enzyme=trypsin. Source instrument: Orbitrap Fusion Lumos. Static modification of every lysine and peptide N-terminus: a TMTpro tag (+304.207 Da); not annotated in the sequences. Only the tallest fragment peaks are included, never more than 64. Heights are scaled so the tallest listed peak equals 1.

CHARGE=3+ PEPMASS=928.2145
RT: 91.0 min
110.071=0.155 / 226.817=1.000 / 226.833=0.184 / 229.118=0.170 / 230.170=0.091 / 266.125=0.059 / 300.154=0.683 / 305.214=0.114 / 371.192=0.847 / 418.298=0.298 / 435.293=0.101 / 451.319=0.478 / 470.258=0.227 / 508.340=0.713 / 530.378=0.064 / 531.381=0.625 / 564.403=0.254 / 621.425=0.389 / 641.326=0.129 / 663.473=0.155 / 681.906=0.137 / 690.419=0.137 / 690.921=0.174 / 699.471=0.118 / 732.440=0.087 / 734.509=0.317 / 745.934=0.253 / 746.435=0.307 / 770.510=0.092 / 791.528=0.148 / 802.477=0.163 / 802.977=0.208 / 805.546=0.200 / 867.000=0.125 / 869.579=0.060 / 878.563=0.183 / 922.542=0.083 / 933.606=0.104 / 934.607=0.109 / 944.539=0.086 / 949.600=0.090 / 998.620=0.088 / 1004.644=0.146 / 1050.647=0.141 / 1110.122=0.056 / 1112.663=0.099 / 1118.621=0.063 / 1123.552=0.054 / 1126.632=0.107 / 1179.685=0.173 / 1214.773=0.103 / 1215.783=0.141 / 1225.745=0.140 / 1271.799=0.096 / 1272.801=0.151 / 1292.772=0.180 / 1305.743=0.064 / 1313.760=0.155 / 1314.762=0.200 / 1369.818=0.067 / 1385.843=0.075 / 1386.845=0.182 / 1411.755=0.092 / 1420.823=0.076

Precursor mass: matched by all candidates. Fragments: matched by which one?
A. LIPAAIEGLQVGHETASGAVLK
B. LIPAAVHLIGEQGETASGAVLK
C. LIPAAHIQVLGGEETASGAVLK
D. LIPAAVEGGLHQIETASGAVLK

D
Ion types: b and y; matched: 17 for A, 18 for B, 17 for C and 25 for D.

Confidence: confident
Annotation:
m/z 110.071: imm(H)
m/z 300.154: internal-AVE
m/z 305.214: intact tag
m/z 371.192: internal-QIE
m/z 418.298: b1
m/z 451.319: y1
m/z 531.381: b2
m/z 564.403: y2
m/z 663.473: y3
m/z 681.906: b11²⁺
m/z 699.471: b4
m/z 734.509: y4
m/z 745.934: b12²⁺
m/z 746.435: b12²⁺+i
m/z 770.510: b5
m/z 791.528: y5
m/z 802.477: b13²⁺
m/z 802.977: b13²⁺+i
m/z 867.000: b14²⁺
m/z 869.579: b6
m/z 878.563: y6
m/z 922.542: p-NH3³⁺
m/z 949.600: y7
m/z 998.620: b7
m/z 1050.647: y8
m/z 1110.122: b20²⁺
m/z 1112.663: b9
m/z 1126.632: y20²⁺
m/z 1179.685: y9
m/z 1225.745: b10
m/z 1292.772: y10
m/z 1420.823: y11